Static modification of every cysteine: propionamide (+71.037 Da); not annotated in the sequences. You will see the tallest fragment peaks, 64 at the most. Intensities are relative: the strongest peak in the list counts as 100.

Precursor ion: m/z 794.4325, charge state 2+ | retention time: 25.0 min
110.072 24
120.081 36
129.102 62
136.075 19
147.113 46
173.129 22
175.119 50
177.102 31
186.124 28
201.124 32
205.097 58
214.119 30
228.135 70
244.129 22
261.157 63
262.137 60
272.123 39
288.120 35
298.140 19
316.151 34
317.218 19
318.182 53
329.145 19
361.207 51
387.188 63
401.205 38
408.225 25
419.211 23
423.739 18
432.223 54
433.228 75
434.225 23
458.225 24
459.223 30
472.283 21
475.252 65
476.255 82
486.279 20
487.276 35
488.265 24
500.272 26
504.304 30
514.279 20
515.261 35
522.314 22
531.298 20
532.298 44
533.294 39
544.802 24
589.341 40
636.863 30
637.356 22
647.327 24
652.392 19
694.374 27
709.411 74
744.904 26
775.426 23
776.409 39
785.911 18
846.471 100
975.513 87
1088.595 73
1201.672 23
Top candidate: VTDALLEHGHQVLR (99%)
Modifications: none; Molecular formula: C69H114N22O21; Intensity explained: 36%; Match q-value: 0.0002
Explained peaks: 110.072 immonium H | 173.129 a2 | 175.119 y1 | 201.124 b2 | 288.120 int TDA | 298.140 b3-H2O | 316.151 b3 | 387.188 b4 | 401.205 int TDAL | 423.739 y7^2+ | 488.265 y8^2+ | 500.272 b5 | 544.802 y9^2+ | 636.863 y11^2+ | 652.392 y5 | 694.374 y12^2+ | 709.411 y6 | 744.904 y13^2+ | 846.471 y7 | 975.513 y8 | 1088.595 y9 | 1201.672 y10

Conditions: Enzyme: trypsin. Spectrometer: Q Exactive.